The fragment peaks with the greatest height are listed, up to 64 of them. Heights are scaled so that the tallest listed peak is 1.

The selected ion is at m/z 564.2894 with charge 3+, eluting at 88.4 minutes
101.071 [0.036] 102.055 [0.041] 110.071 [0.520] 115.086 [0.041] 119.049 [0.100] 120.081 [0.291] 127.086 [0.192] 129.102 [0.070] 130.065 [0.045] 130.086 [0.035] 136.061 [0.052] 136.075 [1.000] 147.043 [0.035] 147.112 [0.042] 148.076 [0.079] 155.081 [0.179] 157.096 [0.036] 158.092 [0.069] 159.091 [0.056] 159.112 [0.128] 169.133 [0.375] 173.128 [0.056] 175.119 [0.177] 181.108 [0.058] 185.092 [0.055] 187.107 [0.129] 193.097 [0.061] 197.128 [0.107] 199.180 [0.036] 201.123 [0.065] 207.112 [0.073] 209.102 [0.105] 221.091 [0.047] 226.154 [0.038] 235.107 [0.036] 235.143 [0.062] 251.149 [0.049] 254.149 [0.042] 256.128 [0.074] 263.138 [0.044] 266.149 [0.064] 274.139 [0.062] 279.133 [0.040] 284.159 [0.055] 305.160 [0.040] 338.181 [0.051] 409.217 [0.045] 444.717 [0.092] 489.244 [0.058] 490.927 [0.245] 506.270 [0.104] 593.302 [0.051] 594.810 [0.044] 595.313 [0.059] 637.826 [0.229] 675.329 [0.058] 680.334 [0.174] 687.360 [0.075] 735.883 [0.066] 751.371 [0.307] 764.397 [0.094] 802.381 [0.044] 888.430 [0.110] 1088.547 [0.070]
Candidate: YGPVSVSLHASSPSFR (very strong)
Mods: none | Chemical formula: C76H115N21O23 | Precursor error: -0.6 ppm | Share of listed intensity explained: 85% | Bonds covered: 12 of 15 | Cleavage: one end was not made by the enzyme
Assignments: 136.075 is immonium Y; 110.071 is immonium H; 169.133 is internal-PV-CO; 751.371 is y(7); 120.081 is immonium F; 490.927 is y(14)^3+; 637.826 is y(12)^2+; 127.086 is internal-GP-CO; 155.081 is internal-GP; 175.119 is y(1); 680.334 is y(6); 187.107 is internal-VS; 159.112 is internal-VS-CO; 888.430 is y(8); 197.128 is internal-PV; 209.102 is internal-HA; 506.270 is y(4); 764.397 is y(15)^2+; 444.717 is y(8)^2+; 687.360 is y(13)^2+; 256.128 is internal-SVS-H2O; 207.112 is internal-SF-CO; 1088.547 is y(10); 158.092 is y(1)-NH3; 735.883 is y(14)^2+; 201.123 is internal-SL; 266.149 is internal-PVS-H2O; 274.139 is internal-SVS; 193.097 is a(2); 181.108 is internal-HA-CO; 489.244 is y(4)-NH3; 173.128 is internal-SL-CO; 284.159 is internal-PVS; 185.092 is internal-SP; 338.181 is internal-SLH; 593.302 is y(5); 251.149 is internal-LH; 221.091 is b(2); 409.217 is y(3); 254.149 is internal-GPV; 305.160 is y(2)-NH3; 235.107 is internal-SF; 157.096 is internal-SP-CO

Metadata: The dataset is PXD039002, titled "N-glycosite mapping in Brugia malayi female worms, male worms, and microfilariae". The sample material stems from Brugia malayi. Conditions of this sample: material: microfilariae; time: microfilariae; treatment: PNGase F deglycosylation in 18O water; extract: total tryptic peptides (no enrichment). The enzyme used for digestion was trypsin. Spectra from Q Exactive, fragmentation method HCD.